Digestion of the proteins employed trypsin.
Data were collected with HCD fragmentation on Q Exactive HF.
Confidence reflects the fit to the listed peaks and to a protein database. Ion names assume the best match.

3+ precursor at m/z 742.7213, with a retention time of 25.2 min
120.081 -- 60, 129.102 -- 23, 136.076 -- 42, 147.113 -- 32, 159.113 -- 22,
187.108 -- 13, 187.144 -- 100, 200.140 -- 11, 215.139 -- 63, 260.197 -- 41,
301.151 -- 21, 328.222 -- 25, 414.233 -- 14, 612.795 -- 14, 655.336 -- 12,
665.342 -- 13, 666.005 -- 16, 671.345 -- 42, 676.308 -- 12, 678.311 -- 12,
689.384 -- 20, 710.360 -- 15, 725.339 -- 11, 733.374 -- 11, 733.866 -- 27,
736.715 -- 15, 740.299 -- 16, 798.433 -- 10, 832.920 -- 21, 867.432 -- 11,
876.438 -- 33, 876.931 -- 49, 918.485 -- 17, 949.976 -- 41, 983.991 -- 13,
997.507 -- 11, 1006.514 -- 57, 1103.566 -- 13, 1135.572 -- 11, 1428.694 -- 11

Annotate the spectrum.
y1	147.113
y2	260.197
y7	689.384
y9	918.485
y11	1103.566
y13++	671.345
y14	1428.694
y16++	832.920
y17++	876.438
y18++	949.976
y19++	1006.514
b2	215.139
b3	328.222
b17++	876.931
b19++	983.991
y1-H2O	129.102
y17-H2O++	867.432
y19-H2O++	997.507
a2	187.144
precursor-H2O+++	736.715
int(VS-CO)	159.113
int(VS)	187.108
Imm-F	120.081

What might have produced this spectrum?
TILFSHVSHTGQTQGTGVDLK [secure]

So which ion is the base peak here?
m/z 187.144 is due to a2, that is, the first 2 residues (TI), charge 1+, minus CO.

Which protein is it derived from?
Putative smoothelin-like protein 2 (SMAX5B_008474, A0A2U9B3W8), residues 214 to 234.